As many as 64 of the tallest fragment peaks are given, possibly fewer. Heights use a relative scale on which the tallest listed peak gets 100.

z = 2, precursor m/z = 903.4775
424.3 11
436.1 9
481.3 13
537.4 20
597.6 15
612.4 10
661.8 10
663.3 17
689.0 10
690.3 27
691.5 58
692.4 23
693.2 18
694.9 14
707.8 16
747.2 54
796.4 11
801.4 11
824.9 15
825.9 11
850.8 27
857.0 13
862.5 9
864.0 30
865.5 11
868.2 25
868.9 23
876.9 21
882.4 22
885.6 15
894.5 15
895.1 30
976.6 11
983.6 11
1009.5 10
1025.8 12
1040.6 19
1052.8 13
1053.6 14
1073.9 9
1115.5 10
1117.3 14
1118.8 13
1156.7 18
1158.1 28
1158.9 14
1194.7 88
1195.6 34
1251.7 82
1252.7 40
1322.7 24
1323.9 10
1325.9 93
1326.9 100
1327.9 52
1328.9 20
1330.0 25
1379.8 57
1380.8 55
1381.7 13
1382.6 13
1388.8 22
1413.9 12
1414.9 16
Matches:
1. ITVIGAGPGGYEAAIM(+15.99)AAK, 0.99
Mods: oxidation on M16; Mass error: +0.6 ppm; Share of listed intensity explained: 39%; Bond coverage: 10 of 18; Order taken from the database: I1-T2, P8-G9, Y11-E12, A13-I15, M16-K19
Annotated peaks: 436.1 [y4]; 537.4 [b6-H2O]; 612.4 [b7]; 691.5 [y7]; 692.4 [y7 iso1]; 747.2 [y16^2]; 796.4 [y17^2]; 894.5 [parent-H2O^2]; 983.6 [y9]; 1040.6 [y10]; 1194.7 [y12]; 1195.6 [y12 iso1]; 1251.7 [y13]; 1252.7 [y13 iso1]; 1322.7 [y14]; 1379.8 [y15]; 1380.8 [y15 iso1]

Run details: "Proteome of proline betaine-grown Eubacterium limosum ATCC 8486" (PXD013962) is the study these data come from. Species sampled: Eubacterium limosum. Sample details: strain: ATCC 8486; material: cells; medium: defined medium with 50 mM proline betaine; treatment: growth substrate proline betaine. The protease used was trypsin. Data were collected on Orbitrap Fusion. Fragment tolerance: 0.5 m/z.